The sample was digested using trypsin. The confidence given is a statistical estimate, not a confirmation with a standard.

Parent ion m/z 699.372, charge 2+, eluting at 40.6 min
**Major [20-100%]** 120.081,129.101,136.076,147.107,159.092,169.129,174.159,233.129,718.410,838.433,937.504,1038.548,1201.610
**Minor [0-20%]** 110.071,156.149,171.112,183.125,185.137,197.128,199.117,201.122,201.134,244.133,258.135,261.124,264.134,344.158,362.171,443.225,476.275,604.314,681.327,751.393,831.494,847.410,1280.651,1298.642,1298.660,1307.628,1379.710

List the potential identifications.
#1 VPYTVSFQSLEK, 0.99

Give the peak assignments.
imm. F at 120.081 | y1-H2O at 129.101 | imm. Y at 136.076 | b2 at 197.128 | int(PYT-H2O) at 344.158 | int(PYT) at 362.171 | b4-H2O at 443.225 | y4 at 476.275 | y6 at 751.393 | y7 at 838.433 | y8 at 937.504 | y9 at 1038.548 | y10 at 1201.610 | y11-H2O at 1280.651 | y11 at 1298.660

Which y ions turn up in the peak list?
y4, y6, y7, y8, y9, y10 and y11.

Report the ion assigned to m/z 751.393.
The signal at m/z 751.393 is annotated y6: the last 6 residues (FQSLEK), charge 1+.

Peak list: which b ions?
b2.

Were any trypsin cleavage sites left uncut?
No.